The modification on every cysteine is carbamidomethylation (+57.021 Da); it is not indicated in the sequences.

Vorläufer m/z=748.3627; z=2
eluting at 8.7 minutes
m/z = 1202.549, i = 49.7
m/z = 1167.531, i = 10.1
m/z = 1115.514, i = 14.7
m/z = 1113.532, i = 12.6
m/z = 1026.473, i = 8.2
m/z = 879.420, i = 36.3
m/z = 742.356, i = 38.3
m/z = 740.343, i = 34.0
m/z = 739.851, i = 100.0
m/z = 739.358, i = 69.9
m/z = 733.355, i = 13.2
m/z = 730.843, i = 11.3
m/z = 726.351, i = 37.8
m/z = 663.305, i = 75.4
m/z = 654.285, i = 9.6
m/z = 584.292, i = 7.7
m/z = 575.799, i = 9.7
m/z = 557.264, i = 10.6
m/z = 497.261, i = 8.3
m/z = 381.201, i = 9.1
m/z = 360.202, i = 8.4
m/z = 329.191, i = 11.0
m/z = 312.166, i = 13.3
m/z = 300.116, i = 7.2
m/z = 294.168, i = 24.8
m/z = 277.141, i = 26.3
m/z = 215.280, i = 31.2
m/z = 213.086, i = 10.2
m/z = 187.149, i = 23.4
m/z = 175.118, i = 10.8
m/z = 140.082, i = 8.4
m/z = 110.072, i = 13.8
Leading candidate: HRSPGSVGGCATPGR
Assignment confidence: 90%
Mods: only the fixed ones
Molecular formula: C59H98N24O20S
Monoisotopic mass: 1494.7110 Da
Precursor mass error: -0.1 ppm
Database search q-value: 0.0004
Protein match: Large ribosomal subunit protein uL3 (rplC, Q0RRS1)
Protein's organism: Frankia alni
Peak identities: 175.118 = y1 | 329.191 = y3 | 1115.514 = y12 | 1202.549 = y13 | 294.168 = b2 | 381.201 = b3 | 1167.531 = b12 | 312.166 = y3-NH3 | 277.141 = b2-NH3 | 739.358 = precursor-H2O(2+) | 739.851 = precursor-NH3(2+) | 110.072 = imm H

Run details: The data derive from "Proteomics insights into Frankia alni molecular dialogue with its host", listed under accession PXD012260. Sample organism: Frankia alni ACN14a. Sample conditions: strain: ACN14a. Digestion of the proteins employed trypsin. Data were collected on Q Exactive.